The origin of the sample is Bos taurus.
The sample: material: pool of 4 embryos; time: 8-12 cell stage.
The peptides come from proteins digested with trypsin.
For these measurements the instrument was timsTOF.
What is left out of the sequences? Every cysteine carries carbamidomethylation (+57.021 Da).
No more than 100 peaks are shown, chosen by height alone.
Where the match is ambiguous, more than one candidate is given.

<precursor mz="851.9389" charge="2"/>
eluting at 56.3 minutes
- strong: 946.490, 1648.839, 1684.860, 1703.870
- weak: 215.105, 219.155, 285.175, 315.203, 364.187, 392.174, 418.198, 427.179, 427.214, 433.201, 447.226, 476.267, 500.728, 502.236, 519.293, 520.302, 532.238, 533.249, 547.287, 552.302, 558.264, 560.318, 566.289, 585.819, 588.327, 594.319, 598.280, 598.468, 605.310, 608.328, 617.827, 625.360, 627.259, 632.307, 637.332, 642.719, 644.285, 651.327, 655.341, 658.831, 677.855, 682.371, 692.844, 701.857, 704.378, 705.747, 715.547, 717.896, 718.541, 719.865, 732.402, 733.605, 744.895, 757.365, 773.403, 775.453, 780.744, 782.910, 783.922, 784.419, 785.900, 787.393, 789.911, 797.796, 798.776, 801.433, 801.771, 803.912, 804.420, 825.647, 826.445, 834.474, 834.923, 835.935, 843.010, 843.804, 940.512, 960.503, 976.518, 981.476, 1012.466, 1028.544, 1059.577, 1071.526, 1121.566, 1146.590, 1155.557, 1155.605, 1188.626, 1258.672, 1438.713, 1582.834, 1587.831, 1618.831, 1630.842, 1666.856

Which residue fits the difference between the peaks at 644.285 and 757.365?
Delta = 113.080; match: leucine or isoleucine (L/I) (residue mass 113.084).

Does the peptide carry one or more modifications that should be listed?
The answer is no.

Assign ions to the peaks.
y4 560.318, y8 946.490, y9 1059.577, y10²⁺ 594.319, y11 1258.672, y13²⁺ 744.895, y14 1587.831, b2 215.105, b6 644.285, b7 757.365, y10-NH3²⁺ 585.819, y14-NH3²⁺ 785.900, b4-H2O 427.179, b6-NH3 627.259, b10-H2O 1012.466

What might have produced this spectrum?
#1 DVTEAQIGDTLYLHK (prob. 0.99)

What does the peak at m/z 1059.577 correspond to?
The identity of the m/z 1059.577 peak is y9: the last 9 residues (IGDTLYLHK), charge 1+.

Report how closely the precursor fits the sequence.
Computed m/z 851.9360, giving +3.5 ppm error.

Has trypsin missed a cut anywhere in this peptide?
There are none.